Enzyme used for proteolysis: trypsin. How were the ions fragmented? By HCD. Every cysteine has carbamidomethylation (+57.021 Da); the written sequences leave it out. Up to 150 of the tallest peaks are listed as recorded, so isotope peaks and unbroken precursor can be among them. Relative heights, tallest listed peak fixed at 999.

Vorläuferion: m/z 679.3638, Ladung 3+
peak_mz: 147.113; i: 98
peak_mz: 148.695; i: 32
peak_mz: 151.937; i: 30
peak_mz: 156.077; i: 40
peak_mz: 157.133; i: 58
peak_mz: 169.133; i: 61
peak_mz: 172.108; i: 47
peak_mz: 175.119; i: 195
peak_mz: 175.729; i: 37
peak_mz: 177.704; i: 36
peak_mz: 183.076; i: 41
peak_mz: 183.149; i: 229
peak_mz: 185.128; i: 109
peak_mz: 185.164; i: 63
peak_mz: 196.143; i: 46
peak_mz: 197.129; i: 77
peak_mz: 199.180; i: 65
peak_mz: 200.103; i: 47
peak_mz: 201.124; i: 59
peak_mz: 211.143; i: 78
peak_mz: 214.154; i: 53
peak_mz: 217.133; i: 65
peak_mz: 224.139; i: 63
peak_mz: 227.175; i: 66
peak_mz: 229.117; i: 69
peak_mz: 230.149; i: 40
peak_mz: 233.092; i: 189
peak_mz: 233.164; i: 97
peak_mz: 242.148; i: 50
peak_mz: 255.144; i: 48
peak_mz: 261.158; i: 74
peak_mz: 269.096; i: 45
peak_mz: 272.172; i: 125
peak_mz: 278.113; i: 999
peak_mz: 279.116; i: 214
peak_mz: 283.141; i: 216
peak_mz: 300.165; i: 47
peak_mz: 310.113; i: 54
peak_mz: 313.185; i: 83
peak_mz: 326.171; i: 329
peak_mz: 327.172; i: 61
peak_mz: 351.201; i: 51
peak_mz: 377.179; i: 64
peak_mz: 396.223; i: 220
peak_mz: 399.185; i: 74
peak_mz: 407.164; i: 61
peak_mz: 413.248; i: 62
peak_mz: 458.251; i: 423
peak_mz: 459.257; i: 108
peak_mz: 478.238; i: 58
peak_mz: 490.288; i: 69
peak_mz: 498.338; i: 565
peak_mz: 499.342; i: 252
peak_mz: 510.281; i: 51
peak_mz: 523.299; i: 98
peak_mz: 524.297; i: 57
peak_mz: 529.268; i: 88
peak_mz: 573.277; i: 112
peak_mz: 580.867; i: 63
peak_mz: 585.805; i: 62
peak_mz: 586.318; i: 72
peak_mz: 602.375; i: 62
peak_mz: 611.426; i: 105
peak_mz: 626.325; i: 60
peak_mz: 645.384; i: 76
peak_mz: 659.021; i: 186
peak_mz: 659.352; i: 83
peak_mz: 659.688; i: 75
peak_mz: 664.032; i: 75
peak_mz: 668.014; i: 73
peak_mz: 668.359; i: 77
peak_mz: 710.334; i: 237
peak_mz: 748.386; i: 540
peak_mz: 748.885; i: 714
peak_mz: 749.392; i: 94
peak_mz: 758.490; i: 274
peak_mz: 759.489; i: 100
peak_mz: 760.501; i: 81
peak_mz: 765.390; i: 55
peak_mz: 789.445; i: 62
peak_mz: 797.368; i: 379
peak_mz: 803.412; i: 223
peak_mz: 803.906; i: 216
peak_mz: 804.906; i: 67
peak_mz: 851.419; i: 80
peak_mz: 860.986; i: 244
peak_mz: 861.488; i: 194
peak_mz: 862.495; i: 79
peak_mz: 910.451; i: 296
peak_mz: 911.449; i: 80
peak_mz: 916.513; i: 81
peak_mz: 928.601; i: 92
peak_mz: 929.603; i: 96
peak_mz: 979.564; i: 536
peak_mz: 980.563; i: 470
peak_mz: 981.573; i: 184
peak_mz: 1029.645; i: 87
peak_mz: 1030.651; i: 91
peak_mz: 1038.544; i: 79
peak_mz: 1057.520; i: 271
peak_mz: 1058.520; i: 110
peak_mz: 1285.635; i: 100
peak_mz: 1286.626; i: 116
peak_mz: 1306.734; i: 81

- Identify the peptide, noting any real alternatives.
  [+43.0058]-QLKQPIDIFLSHDWPR (confidence 0.95)

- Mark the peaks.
  175.119 y1
255.144 y2-NH3
272.172 y2
326.171 int. PID
327.172 int. PID 13C
396.223 b3-NH3
399.185 y6^2
413.248 b3
458.251 y3
459.257 y3 13C
490.288 b8^2
523.299 b4-H2O
524.297 b4-H2O 13C
529.268 y8^2
573.277 y4
585.805 y9^2
710.334 y5
748.386 y12^2
748.885 y12^2 13C
749.392 y12^2 13C2
797.368 y6
803.412 y13-H2O^2
803.906 y13-H2O^2 13C
910.451 y7
911.449 y7 13C
979.564 b8
980.563 b8 13C
981.573 b8 13C2
1057.520 y8
1058.520 y8 13C
1285.635 y10

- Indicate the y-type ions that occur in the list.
  y1, y2, y3, y4, y5, y6, y7, y8, y9, y10 and y12.

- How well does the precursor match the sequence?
  The theoretical m/z is 679.3619, which gives an error of +2.8 ppm.